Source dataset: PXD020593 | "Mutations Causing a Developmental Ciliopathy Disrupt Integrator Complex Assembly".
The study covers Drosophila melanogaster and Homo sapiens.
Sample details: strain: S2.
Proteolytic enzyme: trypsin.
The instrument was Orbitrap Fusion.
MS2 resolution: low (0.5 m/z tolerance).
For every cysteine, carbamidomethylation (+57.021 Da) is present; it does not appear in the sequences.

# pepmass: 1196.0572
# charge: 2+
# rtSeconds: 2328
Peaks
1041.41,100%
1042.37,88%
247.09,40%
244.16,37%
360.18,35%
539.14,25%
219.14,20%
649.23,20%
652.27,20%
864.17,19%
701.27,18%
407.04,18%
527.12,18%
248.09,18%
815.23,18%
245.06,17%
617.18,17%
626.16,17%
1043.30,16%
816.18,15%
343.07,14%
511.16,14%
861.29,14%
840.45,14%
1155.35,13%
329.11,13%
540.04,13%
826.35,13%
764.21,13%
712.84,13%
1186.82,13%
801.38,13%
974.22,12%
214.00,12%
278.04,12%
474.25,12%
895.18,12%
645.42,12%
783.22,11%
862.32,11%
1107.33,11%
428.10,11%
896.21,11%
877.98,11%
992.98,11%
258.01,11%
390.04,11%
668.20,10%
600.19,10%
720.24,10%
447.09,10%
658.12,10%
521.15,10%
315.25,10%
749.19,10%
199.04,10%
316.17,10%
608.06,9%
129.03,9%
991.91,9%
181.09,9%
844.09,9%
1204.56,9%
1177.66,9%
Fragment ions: 278.04 [y2], 539.14 [y4], 652.27 [y5], 815.23 [y6], 1041.41 [y8], 247.09 [b2], 360.18 [b3], 720.24 [b6], 129.03 [y1-H2O], 407.04 [y3-H2O], 521.15 [y4-H2O], 1107.33 [b9-NH3], 219.14 [a2]
Top hit: VFIMDNCEDLIPEYLNFMK
Estimated confidence: high
Modifications: only the fixed ones
Theoretical neutral mass: 2390.0997 Da
Mass error: +0.1 ppm
Matched intensity: 31%
Protein match: Heat shock protein 83 (Hsp83, P02828)
Protein's organism: Drosophila melanogaster
Residues the ladder does not order: V1-F2, M4-N6, C7-I11, P12-E13, N16-F17, M18-K19